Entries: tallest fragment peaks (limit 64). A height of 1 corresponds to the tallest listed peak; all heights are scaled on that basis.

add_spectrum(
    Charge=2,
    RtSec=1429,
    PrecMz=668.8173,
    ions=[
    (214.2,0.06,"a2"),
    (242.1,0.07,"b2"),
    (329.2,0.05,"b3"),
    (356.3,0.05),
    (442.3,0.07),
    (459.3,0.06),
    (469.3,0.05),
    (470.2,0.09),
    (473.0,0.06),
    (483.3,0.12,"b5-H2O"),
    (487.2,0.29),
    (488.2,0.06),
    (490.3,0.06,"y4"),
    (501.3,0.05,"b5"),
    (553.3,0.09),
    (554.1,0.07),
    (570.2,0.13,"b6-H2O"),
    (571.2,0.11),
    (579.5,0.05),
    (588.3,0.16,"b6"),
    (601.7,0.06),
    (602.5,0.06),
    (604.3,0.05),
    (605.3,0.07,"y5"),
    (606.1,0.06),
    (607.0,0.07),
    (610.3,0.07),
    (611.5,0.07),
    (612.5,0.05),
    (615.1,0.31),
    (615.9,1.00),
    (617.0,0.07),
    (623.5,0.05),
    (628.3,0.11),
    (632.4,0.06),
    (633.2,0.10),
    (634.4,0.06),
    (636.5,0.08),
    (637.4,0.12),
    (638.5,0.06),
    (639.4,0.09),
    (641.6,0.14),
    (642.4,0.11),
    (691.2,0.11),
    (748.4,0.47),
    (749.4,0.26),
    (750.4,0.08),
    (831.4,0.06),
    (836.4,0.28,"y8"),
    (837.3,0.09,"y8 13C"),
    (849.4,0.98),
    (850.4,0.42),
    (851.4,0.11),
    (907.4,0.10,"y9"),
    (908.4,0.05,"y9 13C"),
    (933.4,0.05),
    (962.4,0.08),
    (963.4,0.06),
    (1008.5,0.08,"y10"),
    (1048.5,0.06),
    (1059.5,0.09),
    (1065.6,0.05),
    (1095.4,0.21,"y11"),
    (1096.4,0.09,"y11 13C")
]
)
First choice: (cam)-LASTASSGDSEVR (65%)

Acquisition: The sample is from Pseudomonas putida KT2440. Conditions of this sample: strain: KT2440; material: PHA granules; medium: M63 nitrogen-limited minimal medium with 15 mM sodium octanoate; time: 24 hours; extract: sucrose gradient granule isolation. The sample was digested using trypsin. Spectra were recorded on LTQ Orbitrap Velos using CID fragmentation. Fragment masses are of low resolution, good to about 0.5 m/z.